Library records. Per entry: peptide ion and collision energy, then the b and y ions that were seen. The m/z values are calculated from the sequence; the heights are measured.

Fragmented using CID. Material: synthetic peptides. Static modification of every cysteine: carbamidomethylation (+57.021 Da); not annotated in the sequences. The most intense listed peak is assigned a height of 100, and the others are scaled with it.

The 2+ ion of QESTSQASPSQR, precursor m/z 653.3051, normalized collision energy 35
258.108, 3% <b2>
387.199, 5% <y7++>
390.210, 5% <y3>
430.715, 3% <y8++>
481.239, 7% <y9++>
487.262, 82% <y4>
524.755, 3% <y10++>
533.220, 3% <b5>
574.294, 57% <y5>
589.276, 3% <y11++>
645.331, 100% <y6>
732.316, 8% <b7>
773.390, 8% <y7>
819.348, 8% <b8>
860.422, 15% <y8>
1048.502, 8% <y10>
1131.491, 5% <b11>

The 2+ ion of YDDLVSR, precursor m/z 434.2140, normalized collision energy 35
175.119, 3% <y1>
262.151, 39% <y2>
279.098, 56% <b2>
361.219, 64% <y3>
394.124, 29% <b3>
474.303, 22% <y4>
507.209, 18% <b4>
589.330, 100% <y5>
606.277, 12% <b5>
693.309, 1% <b6>
704.357, 23% <y6>

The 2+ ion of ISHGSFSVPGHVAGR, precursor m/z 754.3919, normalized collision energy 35
303.178, 3% <y3>
338.182, 3% <b3>
395.204, 2% <b4>
402.246, 3% <y4>
482.236, 3% <b5>
539.305, 2% <y5>
585.804, 3% <y12++>
596.326, 3% <y6>
629.304, 10% <b6>
654.334, 61% <y13++>
693.379, 100% <y7>
697.850, 16% <y14++>
716.336, 6% <b7>
792.448, 10% <y8>
815.405, 33% <b8>
879.480, 19% <y9>
1026.548, 11% <y10>
1106.538, 3% <b11>
1113.580, 9% <y11>
1170.601, 19% <y12>
1205.606, 5% <b12>
1276.643, 2% <b13>

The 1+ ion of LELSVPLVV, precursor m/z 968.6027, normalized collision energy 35
356.218, 2% <b3>
427.292, 100% <y4>
526.360, 4% <y5>
542.318, 12% <b5>
613.392, 3% <y6>
639.371, 1% <b6>
726.476, 4% <y7>
752.455, 9% <b7>
851.524, 27% <b8>
855.519, 3% <y8>

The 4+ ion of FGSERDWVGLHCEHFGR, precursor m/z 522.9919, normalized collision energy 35
205.097, 4% <b2>
232.140, 1% <y2>
258.638, 2% <y4++>
314.805, 3% <y7+++>
346.654, 1% <b6++>
352.500, 1% <y8+++>
371.507, 12% <y9+++>
379.209, 10% <y3>
403.174, 5% <y6++>
404.529, 8% <y10+++>
421.172, 2% <b4>
428.876, 2% <b11+++>
439.693, 4% <b7++>
466.556, 21% <y11+++>
471.704, 27% <y7++>
482.219, 4% <b12+++>
489.227, 8% <b8++>
504.898, 11% <y12+++>
516.268, 12% <y4>
517.738, 4% <b9++>
528.246, 2% <y8++>
556.756, 100% <y9++>
570.920, 4% <b14+++>
574.280, 2% <b10++>
577.273, 2% <b5>
599.946, 8% <y14+++>
606.291, 18% <y10++>
619.942, 2% <b15+++>
628.957, 64% <y15+++>
638.950, 3% <b16+++>
642.810, 10% <b11++>
645.310, 5% <y5>
647.964, 93% <y16+++>
692.300, 9% <b6>
699.330, 6% <y11++>
787.346, 2% <b13++>
805.341, 5% <y6>
878.379, 6% <b7>
977.448, 2% <b8>